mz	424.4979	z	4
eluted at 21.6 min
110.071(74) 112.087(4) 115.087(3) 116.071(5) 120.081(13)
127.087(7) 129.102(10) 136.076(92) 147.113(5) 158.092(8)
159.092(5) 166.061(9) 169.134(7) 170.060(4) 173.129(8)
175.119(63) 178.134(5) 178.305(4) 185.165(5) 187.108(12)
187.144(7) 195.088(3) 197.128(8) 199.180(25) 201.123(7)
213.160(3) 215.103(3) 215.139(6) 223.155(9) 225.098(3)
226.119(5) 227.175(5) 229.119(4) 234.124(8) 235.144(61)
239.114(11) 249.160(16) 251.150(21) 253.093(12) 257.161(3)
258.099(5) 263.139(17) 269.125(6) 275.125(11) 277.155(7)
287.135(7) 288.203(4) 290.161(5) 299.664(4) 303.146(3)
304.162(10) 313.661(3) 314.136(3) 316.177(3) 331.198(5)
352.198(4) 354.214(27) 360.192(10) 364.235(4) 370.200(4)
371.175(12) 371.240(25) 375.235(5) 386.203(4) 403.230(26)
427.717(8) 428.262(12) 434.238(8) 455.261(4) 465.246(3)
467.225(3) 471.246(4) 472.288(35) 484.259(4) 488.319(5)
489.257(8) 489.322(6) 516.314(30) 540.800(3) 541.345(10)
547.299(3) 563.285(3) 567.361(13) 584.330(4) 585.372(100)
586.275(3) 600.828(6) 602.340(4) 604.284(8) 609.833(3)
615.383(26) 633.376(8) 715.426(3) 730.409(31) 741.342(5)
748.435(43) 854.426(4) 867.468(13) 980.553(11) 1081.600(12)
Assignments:
| m/z | ion |
|---|---|
| 175.12 | y1 +R |
| 304.16 | y2 +E |
| 403.23 | y3 +V |
| 516.31 | y4 +I |
| 615.38 | y5 +V |
| 730.41 | y6 +D |
| 867.47 | y7 +H |
| 434.24 | y7^2 |
| 980.55 | y8 +L |
| 1081.60 | y9 +T |
| 609.83 | y10^2 +H |
| 227.18 | b2 +LI |
| 715.43 | b6 |
| 540.80 | b9^2 +LHD |
| 158.09 | y1-NH3 |
| 287.14 | y2-NH3 |
| 386.20 | y3-NH3 |
| 600.83 | y10-H2O^2 |
| 199.18 | a2 |
| 352.20 | internal HTL |
| 364.24 | internal ILH |
| 465.25 | internal LHDV |
| 467.23 | internal TLHD |
| 489.26 | internal LHHT |
| 110.07 | immonium H |
| 112.09 | immonium R-NH3 |
Ranked matches: {"LILHHTLHDVIVER": "99%"}
Modifications: none
Calculated monoisotopic mass: 1693.9628 Da
Precursor error: -0.2 ppm
Matched intensity: 32%
Bonds covered: 11 of 13
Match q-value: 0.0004
Organism: Scylla paramamosain
Residues whose order the peaks leave open: L3-H4

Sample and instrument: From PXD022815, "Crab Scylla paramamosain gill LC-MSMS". The sample was sourced from Scylla paramamosain. The digestion used trypsin. Instrument and fragmentation method: Orbitrap Fusion Lumos, HCD.